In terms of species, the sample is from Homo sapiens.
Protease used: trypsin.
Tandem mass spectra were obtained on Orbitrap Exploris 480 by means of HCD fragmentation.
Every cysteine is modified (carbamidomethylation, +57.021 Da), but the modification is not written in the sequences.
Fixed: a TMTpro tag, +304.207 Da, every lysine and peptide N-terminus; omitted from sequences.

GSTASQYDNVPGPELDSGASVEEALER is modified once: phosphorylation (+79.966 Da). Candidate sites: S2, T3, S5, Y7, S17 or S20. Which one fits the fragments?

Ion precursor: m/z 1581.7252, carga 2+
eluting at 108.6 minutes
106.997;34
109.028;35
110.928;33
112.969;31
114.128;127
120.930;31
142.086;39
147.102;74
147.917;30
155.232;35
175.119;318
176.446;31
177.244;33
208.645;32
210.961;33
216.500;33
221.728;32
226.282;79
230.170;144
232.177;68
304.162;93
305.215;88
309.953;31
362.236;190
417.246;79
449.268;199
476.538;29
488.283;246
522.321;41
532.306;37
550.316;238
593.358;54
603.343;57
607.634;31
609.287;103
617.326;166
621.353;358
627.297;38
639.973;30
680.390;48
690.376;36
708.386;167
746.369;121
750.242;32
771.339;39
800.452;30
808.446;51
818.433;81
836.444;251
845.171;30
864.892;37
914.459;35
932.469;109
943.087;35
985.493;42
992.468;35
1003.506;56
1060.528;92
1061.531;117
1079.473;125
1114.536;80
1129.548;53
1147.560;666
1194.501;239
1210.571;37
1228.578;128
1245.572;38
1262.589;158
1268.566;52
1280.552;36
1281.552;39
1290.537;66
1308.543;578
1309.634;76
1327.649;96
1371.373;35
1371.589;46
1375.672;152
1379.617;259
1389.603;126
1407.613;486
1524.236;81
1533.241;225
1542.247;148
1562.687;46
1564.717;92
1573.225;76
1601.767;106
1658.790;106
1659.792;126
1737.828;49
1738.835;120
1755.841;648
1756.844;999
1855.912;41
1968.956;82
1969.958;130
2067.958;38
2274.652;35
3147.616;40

The modification must be on Y7, not on S5, to fit b5 at 708.386 and b6 at 836.444. Placement on Y7 fits b3 at 550.316, b4 at 621.353 and b6 at 836.444; placement on T3 does not. Compatible with b3 at 550.316, b4 at 621.353 and b6 at 836.444: Y7. Not compatible: S2. Modified at Y7: GSTASQY(ph)DNVPGPELDSGASVEEALER.

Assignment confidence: confident, 99%
Fragment annotation:
175.119  y1
304.162  y2
305.215  whole tag
362.236  b1
417.246  y3
449.268  b2
488.283  y4
522.321  a3
532.306  b3-H2O
550.316  b3
593.358  a4
603.343  b4-H2O
609.287  internal PGPELD
617.326  y5
621.353  b4
680.390  a5
690.376  b5-H2O
708.386  b5
746.369  y6
808.446  a6
818.433  b6-H2O
836.444  b6
914.459  y8-H2O
932.469  y8
985.493  y9-H2O
1003.506  y9
1060.528  y10
1061.531  y10 M+1
1079.473  b7
1129.548  y11-H2O
1147.560  y11
1194.501  b8
1262.589  y12
1280.552  a9
1281.552  a9 M+1
1290.537  b9-H2O
1308.543  b9
1375.672  y13
1379.617  a10
1389.603  b10-H2O
1407.613  b10
1573.225  precursor-NH3++
1601.767  y15
1658.790  y16
1659.792  y16 M+1
1737.828  y17-H2O
1755.841  y17
1756.844  y17 M+1
1968.956  y19
1969.958  y19 M+1